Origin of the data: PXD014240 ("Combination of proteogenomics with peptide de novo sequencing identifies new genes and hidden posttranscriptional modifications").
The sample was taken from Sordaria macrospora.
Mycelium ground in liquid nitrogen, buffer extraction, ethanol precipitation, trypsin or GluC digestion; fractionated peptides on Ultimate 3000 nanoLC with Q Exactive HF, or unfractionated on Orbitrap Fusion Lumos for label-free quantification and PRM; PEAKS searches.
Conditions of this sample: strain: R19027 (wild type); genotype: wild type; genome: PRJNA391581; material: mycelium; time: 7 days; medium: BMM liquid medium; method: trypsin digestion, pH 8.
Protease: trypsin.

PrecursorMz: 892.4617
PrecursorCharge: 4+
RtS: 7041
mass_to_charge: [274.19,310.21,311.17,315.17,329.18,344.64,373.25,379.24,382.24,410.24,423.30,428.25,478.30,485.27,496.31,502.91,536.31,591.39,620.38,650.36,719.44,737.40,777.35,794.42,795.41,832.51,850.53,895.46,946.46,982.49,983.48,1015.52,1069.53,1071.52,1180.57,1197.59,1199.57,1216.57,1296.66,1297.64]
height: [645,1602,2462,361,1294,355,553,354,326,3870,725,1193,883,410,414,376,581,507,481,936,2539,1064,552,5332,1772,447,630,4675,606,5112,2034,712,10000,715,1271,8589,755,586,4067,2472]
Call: IQSVPLVIGQFM[Oxidation]EAIDQNTGIVQSSTGSNYVVR (90%)
Modifications: oxidation on M12
Formula: C155H252N42O52S
Explained intensity: 80%
Backbone bonds with an ion: 14 of 32
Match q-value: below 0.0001
Source protein: 26S proteasome regulatory subunit 6B homolog (SMACR_03700, A0A8S9A389)
Location: 82-114
Protein's organism: Sordaria macrospora
Measured neutral mass: 3565.818 Da
Order not shown by the fragments: I1-S3, P5-I8, G9-I21, V32-R33
Ions assigned: 274.19 = y2 | 373.25 = y3 | 536.31 = y4 | 650.36 = y5 | 737.40 = y6 | 794.42 = y7 | 895.46 = y8 | 982.49 = y9 | 1069.53 = y10 | 1197.59 = y11 | 1296.66 = y12 | 329.18 = b3 | 428.25 = b4 | 850.53 = b8 | 1180.57 = y11-NH3 | 311.17 = b3-H2O | 410.24 = b4-H2O | 620.38 = b6-H2O | 719.44 = b7-H2O | 310.21 = int. VPL | 315.17 = int. QSV | 423.30 = int. PLVI